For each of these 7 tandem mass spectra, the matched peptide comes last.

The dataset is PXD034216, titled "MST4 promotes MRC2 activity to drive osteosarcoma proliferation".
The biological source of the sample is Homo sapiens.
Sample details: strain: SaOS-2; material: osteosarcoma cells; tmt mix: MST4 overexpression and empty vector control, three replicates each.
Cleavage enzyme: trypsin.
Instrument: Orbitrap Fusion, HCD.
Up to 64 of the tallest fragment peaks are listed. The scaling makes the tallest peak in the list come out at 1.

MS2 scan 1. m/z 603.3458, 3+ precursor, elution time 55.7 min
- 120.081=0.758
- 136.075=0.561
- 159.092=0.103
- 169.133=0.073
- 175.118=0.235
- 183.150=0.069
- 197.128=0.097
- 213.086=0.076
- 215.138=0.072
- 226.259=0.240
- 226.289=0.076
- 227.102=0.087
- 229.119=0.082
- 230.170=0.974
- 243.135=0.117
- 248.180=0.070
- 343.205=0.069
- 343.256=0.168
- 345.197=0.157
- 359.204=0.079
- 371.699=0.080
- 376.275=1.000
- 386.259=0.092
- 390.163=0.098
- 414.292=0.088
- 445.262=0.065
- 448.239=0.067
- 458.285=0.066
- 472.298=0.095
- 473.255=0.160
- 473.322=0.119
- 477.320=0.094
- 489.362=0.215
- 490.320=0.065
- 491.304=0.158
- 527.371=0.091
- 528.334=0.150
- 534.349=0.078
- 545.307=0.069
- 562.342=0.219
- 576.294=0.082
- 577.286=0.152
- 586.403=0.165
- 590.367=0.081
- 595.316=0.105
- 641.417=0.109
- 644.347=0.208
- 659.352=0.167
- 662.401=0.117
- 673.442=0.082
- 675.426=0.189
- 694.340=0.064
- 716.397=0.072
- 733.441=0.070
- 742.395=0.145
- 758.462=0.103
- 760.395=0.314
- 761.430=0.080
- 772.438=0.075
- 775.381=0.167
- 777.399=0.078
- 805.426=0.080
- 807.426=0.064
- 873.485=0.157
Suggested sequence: (+229.16)-DISNTLIM(+15.99)LADK(+229.16) 99%
Mods: a TMT 6/10/11-plex tag on the N-terminus, oxidation on M8 and a TMT 6/10/11-plex tag on K12
Theoretical neutral mass: 1807.0167 Da
Mass error: -0.6 ppm
Bonds covered: 10 of 11
Protein's organism: Homo sapiens
Neutral mass: 1807.016 Da
Explained peaks: 376.275 [y1 +K(+229.16)], 491.304 [y2 +D], 562.342 [y3 +A], 675.426 [y4 +L], 345.197 [b1 +(+229.16)-D], 458.285 [b2 +I], 545.307 [b3 +S], 659.352 [b4 +N], 760.395 [b5 +T], 873.485 [b6 +L], 758.462 [y5-CH4SO], 805.426 [y5-NH3], 742.395 [b5-H2O], 230.170 [tag ion]

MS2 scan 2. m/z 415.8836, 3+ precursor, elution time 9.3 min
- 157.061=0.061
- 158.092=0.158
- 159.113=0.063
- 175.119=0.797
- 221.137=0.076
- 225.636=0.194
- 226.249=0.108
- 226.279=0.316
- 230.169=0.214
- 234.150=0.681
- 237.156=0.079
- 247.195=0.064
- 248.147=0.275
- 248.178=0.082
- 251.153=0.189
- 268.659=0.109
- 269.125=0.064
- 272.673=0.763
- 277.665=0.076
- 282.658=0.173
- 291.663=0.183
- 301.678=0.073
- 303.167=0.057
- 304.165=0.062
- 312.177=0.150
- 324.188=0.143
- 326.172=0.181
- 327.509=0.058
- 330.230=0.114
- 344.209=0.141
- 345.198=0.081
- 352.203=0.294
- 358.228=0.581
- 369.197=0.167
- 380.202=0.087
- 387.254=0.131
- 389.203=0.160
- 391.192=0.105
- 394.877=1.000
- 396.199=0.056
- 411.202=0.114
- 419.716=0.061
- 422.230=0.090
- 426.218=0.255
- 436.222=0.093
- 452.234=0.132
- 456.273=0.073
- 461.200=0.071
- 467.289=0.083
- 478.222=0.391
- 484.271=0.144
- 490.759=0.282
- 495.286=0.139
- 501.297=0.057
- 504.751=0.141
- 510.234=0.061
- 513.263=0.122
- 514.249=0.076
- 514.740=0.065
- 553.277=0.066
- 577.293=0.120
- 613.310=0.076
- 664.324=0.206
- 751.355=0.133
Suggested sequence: (+229.16)-QHSSVSSER 99%
Mods: a TMT 6/10/11-plex tag on the N-terminus
Theoretical neutral mass: 1244.6312 Da
Mass error: -1.8 ppm
Bonds covered: 8 of 8
Protein's organism: Homo sapiens
Neutral mass: 1244.629 Da
Explained peaks: 175.119 [y1 +R], 304.165 [y2 +E], 391.192 [y3 +S], 478.222 [y4 +S], 577.293 [y5 +V], 664.324 [y6 +S], 751.355 [y7 +S], 358.228 [b1 +(+229.16)-Q], 495.286 [b2 +H], 248.147 [b2^2+], 291.663 [b3^2+ +S], 158.092 [y1-NH3], 461.200 [y4-NH3], 282.658 [b3-H2O^2+], 326.172 [b4-H2O^2+], 419.716 [b6-NH3^2+], 330.230 [a1], 467.289 [a2], 230.169 [tag ion]

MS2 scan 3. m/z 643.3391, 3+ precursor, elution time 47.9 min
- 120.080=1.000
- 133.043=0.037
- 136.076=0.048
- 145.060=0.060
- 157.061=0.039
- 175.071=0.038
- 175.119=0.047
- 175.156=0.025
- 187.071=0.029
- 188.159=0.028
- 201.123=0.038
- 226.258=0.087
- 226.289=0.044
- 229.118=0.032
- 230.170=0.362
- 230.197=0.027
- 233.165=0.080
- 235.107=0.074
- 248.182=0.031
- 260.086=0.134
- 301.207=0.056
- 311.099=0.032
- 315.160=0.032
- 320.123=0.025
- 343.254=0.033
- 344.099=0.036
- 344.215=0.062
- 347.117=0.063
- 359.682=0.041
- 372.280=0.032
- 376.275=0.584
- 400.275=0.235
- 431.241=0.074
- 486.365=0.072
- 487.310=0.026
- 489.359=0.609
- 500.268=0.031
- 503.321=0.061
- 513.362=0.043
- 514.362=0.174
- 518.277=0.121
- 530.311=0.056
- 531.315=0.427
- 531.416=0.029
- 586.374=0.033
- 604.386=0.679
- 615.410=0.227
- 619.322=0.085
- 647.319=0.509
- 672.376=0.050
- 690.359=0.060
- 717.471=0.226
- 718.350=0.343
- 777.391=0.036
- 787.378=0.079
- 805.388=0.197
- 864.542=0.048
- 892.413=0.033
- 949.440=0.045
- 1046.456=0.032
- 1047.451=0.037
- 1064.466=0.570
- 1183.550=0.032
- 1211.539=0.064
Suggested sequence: (+229.16)-NSSEASSGDFLDLK(+229.16) 99%
Mods: a TMT 6/10/11-plex tag on the N-terminus and a TMT 6/10/11-plex tag on K14
Theoretical neutral mass: 1926.9940 Da
Mass error: +0.7 ppm
Bonds covered: 13 of 13
Protein's organism: Homo sapiens
Neutral mass: 1926.995 Da
Explained peaks: 376.275 [y1 +K(+229.16)], 489.359 [y2 +L], 604.386 [y3 +D], 717.471 [y4 +L], 864.542 [y5 +F], 344.215 [b1 +(+229.16)-N], 431.241 [b2 +S], 518.277 [b3 +S], 647.319 [b4 +E], 718.350 [b5 +A], 805.388 [b6 +S], 892.413 [b7 +S], 949.440 [b8 +G], 1064.466 [b9 +D], 1211.539 [b10 +F], 586.374 [y3-H2O], 500.268 [b3-H2O], 787.378 [b6-H2O], 1046.456 [b9-H2O], 1047.451 [b9-NH3], 619.322 [a4], 690.359 [a5], 777.391 [a6], 145.060 [int(SG)], 157.061 [int(SS-H2O)], 175.071 [int(SS)], 201.123 [int(LD-CO)], 229.118 [int(LD)], 260.086 [int(SGD)], 320.123 [int(GDF)], 347.117 [int(SSGD)], 120.080 [imm F], 230.170 [tag ion]

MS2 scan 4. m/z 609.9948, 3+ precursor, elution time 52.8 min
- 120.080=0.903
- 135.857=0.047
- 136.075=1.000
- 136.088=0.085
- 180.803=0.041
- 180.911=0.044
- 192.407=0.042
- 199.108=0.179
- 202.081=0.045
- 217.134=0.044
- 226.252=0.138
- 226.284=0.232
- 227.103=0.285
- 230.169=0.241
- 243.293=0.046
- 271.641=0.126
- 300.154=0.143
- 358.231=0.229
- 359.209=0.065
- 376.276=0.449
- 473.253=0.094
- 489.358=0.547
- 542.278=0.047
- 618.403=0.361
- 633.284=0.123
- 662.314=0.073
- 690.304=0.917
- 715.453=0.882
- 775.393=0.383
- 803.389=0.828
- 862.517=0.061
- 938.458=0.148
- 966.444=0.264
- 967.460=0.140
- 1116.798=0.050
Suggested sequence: (+229.16)-ENC(+57.02)GIYFPEIK(+229.16) 99%
Mods: a TMT 6/10/11-plex tag on the N-terminus, carbamidomethylation on C3 and a TMT 6/10/11-plex tag on K11
Theoretical neutral mass: 1826.9643 Da
Mass error: -0.9 ppm
Bonds covered: 10 of 10
Protein's organism: Homo sapiens
Neutral mass: 1826.963 Da
Explained peaks: 376.276 [y1 +K(+229.16)], 489.358 [y2 +I], 618.403 [y3 +E], 715.453 [y4 +P], 358.231 [y4^2+], 862.517 [y5 +F], 359.209 [b1 +(+229.16)-E], 473.253 [b2 +N], 633.284 [b3 +C(+57.02)], 690.304 [b4 +G], 803.389 [b5 +I], 966.444 [b6 +Y], 662.314 [a4], 775.393 [a5], 938.458 [a6], 199.108 [int(PE-CO)], 227.103 [int(PE)], 120.080 [imm F], 136.075 [imm Y], 230.169 [tag ion]

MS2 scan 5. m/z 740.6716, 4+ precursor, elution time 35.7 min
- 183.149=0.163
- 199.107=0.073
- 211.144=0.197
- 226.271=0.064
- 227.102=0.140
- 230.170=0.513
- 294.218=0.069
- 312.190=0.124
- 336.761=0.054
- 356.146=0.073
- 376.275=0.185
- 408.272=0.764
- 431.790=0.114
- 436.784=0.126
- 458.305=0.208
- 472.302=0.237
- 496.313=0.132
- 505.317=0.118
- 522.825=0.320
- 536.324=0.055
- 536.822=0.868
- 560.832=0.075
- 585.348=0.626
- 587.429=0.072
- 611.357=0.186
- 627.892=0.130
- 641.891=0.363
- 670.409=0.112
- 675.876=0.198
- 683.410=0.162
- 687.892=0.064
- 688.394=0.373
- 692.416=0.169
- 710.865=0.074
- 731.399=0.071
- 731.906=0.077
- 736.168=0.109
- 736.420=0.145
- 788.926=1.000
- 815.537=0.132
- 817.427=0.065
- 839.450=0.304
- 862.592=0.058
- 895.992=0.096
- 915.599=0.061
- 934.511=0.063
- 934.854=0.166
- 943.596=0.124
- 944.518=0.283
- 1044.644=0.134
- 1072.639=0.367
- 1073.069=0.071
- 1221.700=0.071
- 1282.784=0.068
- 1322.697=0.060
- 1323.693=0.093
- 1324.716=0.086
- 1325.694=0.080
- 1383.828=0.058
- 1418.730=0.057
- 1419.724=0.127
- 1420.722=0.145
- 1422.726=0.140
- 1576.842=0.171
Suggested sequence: (+229.16)-K(+229.16)IDGAEPLTPEETEEK(+229.16)EK(+229.16) 99%
Mods: a TMT 6/10/11-plex tag on the N-terminus, a TMT 6/10/11-plex tag on K1, a TMT 6/10/11-plex tag on K16 and a TMT 6/10/11-plex tag on K18
Theoretical neutral mass: 2958.6573 Da
Mass error: +0.0 ppm
Bonds covered: 15 of 17
Protein's organism: Homo sapiens
Neutral mass: 2958.657 Da
Explained peaks: 376.275 [y1 +K(+229.16)], 505.317 [y2 +E], 431.790 [y3^2+ +K(+229.16)], 496.313 [y4^2+ +E], 560.832 [y5^2+ +E], 1221.700 [y6 +T], 611.357 [y6^2+], 675.876 [y7^2+ +E], 1576.842 [y9 +PE], 788.926 [y9^2+], 839.450 [y10^2+ +T], 895.992 [y11^2+ +L], 944.518 [y12^2+ +P], 1073.069 [y15^2+ +GAE], 587.429 [b1 +(+229.16)-K(+229.16)], 294.218 [b1^2+], 815.537 [b3 +ID], 408.272 [b3^2+], 436.784 [b4^2+ +G], 943.596 [b5 +A], 472.302 [b5^2+], 1072.639 [b6 +E], 536.822 [b6^2+], 585.348 [b7^2+ +P], 1282.784 [b8 +L], 641.891 [b8^2+], 1383.828 [b9 +T], 692.416 [b9^2+], 731.399 [y8-H2O^2+], 683.410 [b9-H2O^2+], 915.599 [a5], 1044.644 [a6], 736.168 [p-H2O^4+], 736.420 [p-NH3^4+], 183.149 [int(PL-CO)], 199.107 [int(TP)], 211.144 [int(PL)], 227.102 [int(EP)], 312.190 [int(PLT)], 356.146 [int(PEE)], 230.170 [tag ion], 731.906 [y8-H2O^2+ isotope]

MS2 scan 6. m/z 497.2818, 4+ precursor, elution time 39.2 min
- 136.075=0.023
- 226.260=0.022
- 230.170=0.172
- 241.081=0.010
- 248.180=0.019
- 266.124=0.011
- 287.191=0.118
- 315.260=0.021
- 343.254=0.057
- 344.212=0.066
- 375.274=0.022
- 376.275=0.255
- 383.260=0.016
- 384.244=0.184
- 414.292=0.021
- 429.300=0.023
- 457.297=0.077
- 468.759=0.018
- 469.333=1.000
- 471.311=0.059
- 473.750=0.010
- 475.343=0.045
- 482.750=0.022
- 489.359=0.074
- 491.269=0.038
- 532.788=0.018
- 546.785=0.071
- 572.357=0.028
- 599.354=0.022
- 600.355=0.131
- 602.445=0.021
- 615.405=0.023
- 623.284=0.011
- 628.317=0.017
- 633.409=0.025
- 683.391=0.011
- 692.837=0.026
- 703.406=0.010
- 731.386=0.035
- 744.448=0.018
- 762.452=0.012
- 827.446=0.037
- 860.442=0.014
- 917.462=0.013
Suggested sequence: (+229.16)-NIPEGSHQYELLK(+229.16) 99%
Mods: a TMT 6/10/11-plex tag on the N-terminus and a TMT 6/10/11-plex tag on K13
Theoretical neutral mass: 1985.0988 Da
Mass error: -0.3 ppm
Bonds covered: 9 of 12
Neutral mass: 1985.098 Da
Explained peaks: 376.275 [y1 +K(+229.16)], 489.359 [y2 +L], 602.445 [y3 +L], 344.212 [b1 +(+229.16)-N], 457.297 [b2 +I], 683.391 [b4 +PE], 827.446 [b6 +GS], 546.785 [b8^2+ +HQ], 628.317 [b9^2+ +Y], 692.837 [b10^2+ +E], 473.750 [b7-H2O^2+], 429.300 [a2], 136.075 [imm Y], 230.170 [tag ion]

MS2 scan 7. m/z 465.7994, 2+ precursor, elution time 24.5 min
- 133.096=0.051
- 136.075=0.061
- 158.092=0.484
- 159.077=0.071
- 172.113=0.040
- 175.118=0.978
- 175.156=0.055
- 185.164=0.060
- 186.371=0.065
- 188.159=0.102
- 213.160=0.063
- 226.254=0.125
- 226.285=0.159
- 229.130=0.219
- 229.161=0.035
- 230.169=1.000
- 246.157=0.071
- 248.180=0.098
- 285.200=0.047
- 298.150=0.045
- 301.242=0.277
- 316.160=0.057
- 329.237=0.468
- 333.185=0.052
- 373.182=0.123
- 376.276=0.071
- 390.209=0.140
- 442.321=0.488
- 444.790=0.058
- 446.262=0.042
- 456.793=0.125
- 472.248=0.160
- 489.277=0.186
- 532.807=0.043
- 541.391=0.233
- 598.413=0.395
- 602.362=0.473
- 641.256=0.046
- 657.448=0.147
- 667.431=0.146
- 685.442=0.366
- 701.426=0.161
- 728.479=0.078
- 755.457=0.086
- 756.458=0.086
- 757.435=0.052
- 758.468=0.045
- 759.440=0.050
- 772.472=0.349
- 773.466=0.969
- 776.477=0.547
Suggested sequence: (+229.16)-VIVGSAR 99%
Mods: a TMT 6/10/11-plex tag on the N-terminus
Theoretical neutral mass: 929.5861 Da
Mass error: -2.0 ppm
Bonds covered: 6 of 6
Protein's organism: Homo sapiens
Neutral mass: 929.584 Da
Explained peaks: 175.118 [y1 +R], 246.157 [y2 +A], 333.185 [y3 +S], 390.209 [y4 +G], 489.277 [y5 +V], 602.362 [y6 +I], 329.237 [b1 +(+229.16)-V], 442.321 [b2 +I], 541.391 [b3 +V], 598.413 [b4 +G], 685.442 [b5 +S], 158.092 [y1-NH3], 229.130 [y2-NH3], 316.160 [y3-NH3], 373.182 [y4-NH3], 472.248 [y5-NH3], 667.431 [b5-H2O], 301.242 [a1], 657.448 [a5], 456.793 [p-H2O^2+], 159.077 [int(SA)], 185.164 [int(IV-CO)], 213.160 [int(IV)], 230.169 [tag ion]